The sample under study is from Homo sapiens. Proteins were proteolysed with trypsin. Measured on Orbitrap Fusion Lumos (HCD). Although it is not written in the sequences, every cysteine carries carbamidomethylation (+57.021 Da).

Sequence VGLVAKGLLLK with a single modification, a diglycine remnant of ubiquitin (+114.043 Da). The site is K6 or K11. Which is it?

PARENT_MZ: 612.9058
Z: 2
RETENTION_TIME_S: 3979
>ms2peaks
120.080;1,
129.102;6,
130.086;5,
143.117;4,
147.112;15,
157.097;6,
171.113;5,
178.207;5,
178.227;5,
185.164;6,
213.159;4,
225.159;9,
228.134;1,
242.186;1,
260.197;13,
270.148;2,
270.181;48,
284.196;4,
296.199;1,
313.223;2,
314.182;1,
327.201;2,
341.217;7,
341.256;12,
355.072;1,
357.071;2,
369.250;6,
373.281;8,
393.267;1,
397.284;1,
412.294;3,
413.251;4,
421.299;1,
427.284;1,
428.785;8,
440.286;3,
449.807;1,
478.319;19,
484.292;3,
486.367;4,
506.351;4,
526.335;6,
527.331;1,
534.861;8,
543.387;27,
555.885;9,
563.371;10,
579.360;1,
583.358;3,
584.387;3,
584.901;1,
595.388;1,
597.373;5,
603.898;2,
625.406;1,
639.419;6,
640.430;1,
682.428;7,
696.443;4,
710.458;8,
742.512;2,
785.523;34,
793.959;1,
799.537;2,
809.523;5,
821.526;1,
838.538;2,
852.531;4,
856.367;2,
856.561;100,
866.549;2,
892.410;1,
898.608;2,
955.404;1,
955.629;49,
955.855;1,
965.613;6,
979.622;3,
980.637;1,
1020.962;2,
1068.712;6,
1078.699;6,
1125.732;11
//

Ion evidence (y1 at 147.112, y2 at 260.197 and y5 at 543.387) fits K6, not K11. Modified at K6: VGLVAK(+114.04)GLLLK.

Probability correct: 99%
Annotated peaks: 856.561 is y7, 955.629 is y8, 270.181 is b3, 785.523 is y6, 543.387 is y5, 478.319 is y8++, 147.112 is y1, 260.197 is y2, 341.256 is a4, 1125.732 is y10, 563.371 is y10++, 373.281 is y3, 534.861 is y9++, 428.785 is y7++, 341.217 is internal-GLVA, 682.428 is b6, 185.164 is internal-LV-CO, 157.097 is b2, 369.250 is b4, 1068.712 is y9, 1078.699 is b10, 129.102 is a2, 965.613 is b9, 526.335 is internal-LVAK(+114.04), 171.113 is internal-GL, 130.086 is y1-NH3, 413.251 is internal-VAK(+114.04), 852.531 is b8, 213.159 is internal-LV, 486.367 is y4, 143.117 is internal-GL-CO, 284.196 is internal-LVA, 440.286 is b5, 412.294 is a5, 603.898 is prec-H2O++, 242.186 is a3, 397.284 is internal-GLLL, 393.267 is y6++, 314.182 is internal-AK(+114.04)